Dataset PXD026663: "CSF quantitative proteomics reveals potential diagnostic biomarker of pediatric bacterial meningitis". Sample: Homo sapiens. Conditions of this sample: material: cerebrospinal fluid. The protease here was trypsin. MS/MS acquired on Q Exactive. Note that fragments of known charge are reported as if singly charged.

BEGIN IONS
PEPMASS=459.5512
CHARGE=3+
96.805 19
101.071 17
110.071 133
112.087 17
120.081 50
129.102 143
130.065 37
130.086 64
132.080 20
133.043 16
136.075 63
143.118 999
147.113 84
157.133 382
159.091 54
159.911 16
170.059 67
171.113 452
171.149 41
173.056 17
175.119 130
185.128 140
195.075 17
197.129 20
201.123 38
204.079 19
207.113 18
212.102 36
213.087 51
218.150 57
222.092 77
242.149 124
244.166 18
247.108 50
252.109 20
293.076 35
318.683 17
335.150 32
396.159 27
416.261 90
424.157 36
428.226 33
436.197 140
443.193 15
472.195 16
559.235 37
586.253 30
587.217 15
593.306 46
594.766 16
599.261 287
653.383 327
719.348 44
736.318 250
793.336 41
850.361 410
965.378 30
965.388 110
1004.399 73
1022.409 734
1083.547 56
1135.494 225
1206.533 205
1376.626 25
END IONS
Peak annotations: 143.12 is a2 | 1022.41 is y9 | 171.11 is b2 | 850.36 is y7 | 157.13 is internal AL-CO | 599.26 is y4 | 736.32 is y5 | 1135.49 is y10 | 1206.53 is y11 | 185.13 is internal AL | 436.20 is y3 | 110.07 is imm(H) | 175.12 is y1 | 242.15 is b3 | 965.39 is y8 | 1004.40 is y9-H2O | 136.08 is imm(Y) | 793.34 is y6 | 335.15 is y2 | 252.11 is internal GGH | 112.09 is imm(R-NH3) | 173.06 is internal GD | 594.77 is y11-H2O++ | 133.04 is imm(C(cam))
Candidate: AVALGDGGHYTC(+57.02)R
How sure: 0.99
Close rivals: none
Elemental formula: C57H89N19O19S
Calculated monoisotopic mass: 1375.6303 Da
Mass error: +1.1 ppm
Matched intensity: 73%
Bonds covered: 11 of 12
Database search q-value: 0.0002
From protein: Alpha-1B-glycoprotein (A1BG, P04217)
Location: 268-280
Protein's organism: Homo sapiens
Cleavage: one end was not made by the enzyme